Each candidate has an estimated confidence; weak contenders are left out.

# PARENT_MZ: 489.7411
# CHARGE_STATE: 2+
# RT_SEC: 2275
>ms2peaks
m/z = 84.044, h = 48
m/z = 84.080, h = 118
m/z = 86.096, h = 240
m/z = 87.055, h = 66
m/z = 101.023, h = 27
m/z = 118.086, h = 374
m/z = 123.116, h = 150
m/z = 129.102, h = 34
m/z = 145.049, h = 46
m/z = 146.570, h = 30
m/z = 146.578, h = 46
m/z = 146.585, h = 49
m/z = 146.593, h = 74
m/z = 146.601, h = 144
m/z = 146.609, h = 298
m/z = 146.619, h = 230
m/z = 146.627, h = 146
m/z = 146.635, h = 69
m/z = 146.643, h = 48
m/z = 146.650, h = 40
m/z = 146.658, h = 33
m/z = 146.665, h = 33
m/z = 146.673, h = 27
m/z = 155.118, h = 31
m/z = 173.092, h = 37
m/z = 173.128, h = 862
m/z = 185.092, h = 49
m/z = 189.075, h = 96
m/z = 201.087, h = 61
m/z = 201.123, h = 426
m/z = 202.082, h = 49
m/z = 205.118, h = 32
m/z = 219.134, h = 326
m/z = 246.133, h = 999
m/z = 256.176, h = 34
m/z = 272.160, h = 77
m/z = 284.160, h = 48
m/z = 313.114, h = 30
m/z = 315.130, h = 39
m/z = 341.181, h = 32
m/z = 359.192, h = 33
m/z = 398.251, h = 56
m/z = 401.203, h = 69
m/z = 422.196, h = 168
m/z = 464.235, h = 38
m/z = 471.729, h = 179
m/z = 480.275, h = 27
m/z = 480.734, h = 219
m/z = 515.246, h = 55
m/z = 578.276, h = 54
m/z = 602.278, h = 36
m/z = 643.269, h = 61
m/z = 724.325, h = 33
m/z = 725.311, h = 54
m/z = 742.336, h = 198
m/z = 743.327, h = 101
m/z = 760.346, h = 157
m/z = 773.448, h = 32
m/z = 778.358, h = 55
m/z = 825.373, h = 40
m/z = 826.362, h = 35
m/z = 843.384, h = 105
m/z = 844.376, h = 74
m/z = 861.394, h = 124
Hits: {"SLAENSGTTV": "99%"}
Share of listed intensity explained: 51%; Cleavages seen: 7 of 9; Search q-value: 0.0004; Protein: Probable ATP-dependent RNA helicase DHX35 (DHX35, Q9H5Z1); Protein positions: 28-37; Organism: Homo sapiens; Stretches of unproven order: S1-L2, G7-T8
Labelled peaks:
- immonium E-H2O, 84.044
- immonium L/I, 86.096
- immonium N, 87.055
- y1, 118.086
- internal-AE-CO, 173.092
- a2, 173.128
- internal-AE, 201.087
- b2, 201.123
- internal-NS, 202.082
- y2, 219.134
- b3, 272.160
- internal-AEN, 315.130
- y4-H2O, 359.192
- b4, 401.203
- y5, 464.235
- precursor-H2O(2+), 480.734
- b5, 515.246
- y6, 578.276
- b6, 602.278
- b8-H2O, 742.336
- b8-NH3, 743.327
- b8, 760.346
- y8, 778.358
- b9-H2O, 843.384
- b9, 861.394

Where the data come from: Species: Homo sapiens. Sample conditions: run type: fraction series; strain: SK-N-MC expressing HLA-A*02:01; material: cells; health: Ewing sarcoma; treatment: interferon gamma; dose: 100 IU/mL; time: 24 h; extract: HLA class I peptides (bb7.2 immunoprecipitation); fraction: 10. The peptides were not produced by a protease digestion step. Recorded with HCD fragmentation (instrument: Orbitrap Fusion).